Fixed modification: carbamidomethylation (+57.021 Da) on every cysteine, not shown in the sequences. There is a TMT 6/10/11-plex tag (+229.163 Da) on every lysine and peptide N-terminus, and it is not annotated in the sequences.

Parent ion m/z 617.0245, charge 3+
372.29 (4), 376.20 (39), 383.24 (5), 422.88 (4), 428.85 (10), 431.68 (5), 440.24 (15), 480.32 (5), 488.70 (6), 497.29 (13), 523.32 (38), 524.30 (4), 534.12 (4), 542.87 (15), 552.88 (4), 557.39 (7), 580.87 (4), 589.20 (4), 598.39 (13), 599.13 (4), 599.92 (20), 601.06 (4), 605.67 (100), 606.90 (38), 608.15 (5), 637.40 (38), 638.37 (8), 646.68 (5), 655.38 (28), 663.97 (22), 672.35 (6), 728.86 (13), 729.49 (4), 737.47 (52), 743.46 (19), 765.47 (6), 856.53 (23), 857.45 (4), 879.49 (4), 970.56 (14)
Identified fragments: {"y_1+": 376.20, "y_2+": 523.32, "y_3+": 637.40, "y_4+": 765.47, "y_4++": 383.24, "y_5+": 879.49, "y_5++": 440.24, "y_6++": 497.29, "b_3+": 557.39, "b_4+": 672.35, "b_5+": 743.46, "b_6+": 856.53, "b_6++": 428.85, "b_7+": 970.56, "b_8++": 542.87, "b_10++": 663.97, "b_11++": 737.47, "b_11-H2O++ or b_11-NH3++": 728.86, "y_2+ isotope": 524.30, "y_3+ isotope": 638.37, "b_6+ isotope": 857.45}
Proposed sequence: TLIDALNNQNFK
Chance of being right: 0.99
Lower-ranked matches: n/a
Chemical formula: C77[13C]8H139N19[15N]2O24 | Monoisotopic mass: 1848.0511 Da | Intensity explained: 58% | Cleavages seen: 9 of 11 | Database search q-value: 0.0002 | From protein: DNA annealing helicase and endonuclease ZRANB3 (ZRANB3, Q5FWF4) | Residues: 141-152 | Species: Homo sapiens | Observed mass: 1848.052 Da | Order not shown by the fragments: T1-I3

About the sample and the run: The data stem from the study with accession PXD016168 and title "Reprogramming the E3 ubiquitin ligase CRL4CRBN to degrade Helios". This one is from Homo sapiens. Conditions of this sample: run type: fraction series; strain: Jurkat; material: cells; health: T-cell acute lymphoblastic leukemia cell line; time: 4 hours; tmt channels: vehicle (DMSO) x3, ALV1 1 µM, ALV2 1 µM; fraction: 1. The protease used was trypsin. Data were collected with CID fragmentation on Orbitrap Fusion Lumos. Fragment tolerance: 0.5 m/z.